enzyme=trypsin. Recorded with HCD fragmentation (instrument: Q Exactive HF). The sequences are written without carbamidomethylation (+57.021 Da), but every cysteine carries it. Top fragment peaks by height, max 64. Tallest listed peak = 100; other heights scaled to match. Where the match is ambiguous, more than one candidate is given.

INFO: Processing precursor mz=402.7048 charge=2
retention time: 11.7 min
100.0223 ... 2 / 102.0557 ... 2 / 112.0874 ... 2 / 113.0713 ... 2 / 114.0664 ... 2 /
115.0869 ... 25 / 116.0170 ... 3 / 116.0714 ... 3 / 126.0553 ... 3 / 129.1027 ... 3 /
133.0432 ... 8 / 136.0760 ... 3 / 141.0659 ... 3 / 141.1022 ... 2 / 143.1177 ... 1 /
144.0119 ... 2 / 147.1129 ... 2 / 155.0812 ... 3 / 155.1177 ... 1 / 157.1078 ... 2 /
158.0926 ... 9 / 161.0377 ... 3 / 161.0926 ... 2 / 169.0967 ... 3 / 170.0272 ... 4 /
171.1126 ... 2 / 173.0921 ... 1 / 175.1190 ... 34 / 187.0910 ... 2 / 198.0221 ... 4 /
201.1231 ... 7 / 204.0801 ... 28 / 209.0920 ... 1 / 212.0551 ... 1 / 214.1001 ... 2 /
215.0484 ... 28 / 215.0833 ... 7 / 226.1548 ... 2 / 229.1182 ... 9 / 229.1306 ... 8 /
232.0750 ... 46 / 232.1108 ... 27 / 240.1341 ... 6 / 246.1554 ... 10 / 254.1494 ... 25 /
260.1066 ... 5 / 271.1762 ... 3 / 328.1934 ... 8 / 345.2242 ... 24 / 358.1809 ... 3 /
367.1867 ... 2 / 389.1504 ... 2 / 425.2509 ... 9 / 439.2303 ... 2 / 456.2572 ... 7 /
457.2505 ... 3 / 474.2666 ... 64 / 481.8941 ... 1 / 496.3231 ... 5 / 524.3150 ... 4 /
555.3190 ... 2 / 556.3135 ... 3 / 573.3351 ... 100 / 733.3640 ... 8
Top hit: ACVEVAR
Confidence: firm
Other possibilities: none
Formula: C32H57N11O11S | Monoisotopic mass: 803.3960 Da | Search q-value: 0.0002 | Order not shown by the fragments: none
Fragment annotation: 102.06 imm E | 112.09 imm R-NH3 | 133.04 imm C(cam) | 143.12 int. VA-CO | 157.11 y1-H2O | 158.09 y1-NH3 | 171.11 int. VA | 175.12 y1 | 201.12 int. VE-CO | 204.08 a2 | 229.12 int. VE | 229.13 y2-NH3 | 232.08 b2 | 232.11 int. CV-CO | 246.16 y2 | 260.11 int. CV | 345.22 y3 | 358.18 y6-H2O(2+) | 367.19 y6(2+) | 389.15 int. CVE | 456.26 y4-H2O | 474.27 y4 | 555.32 y5-H2O | 556.31 y5-NH3 | 573.34 y5 | 733.36 y6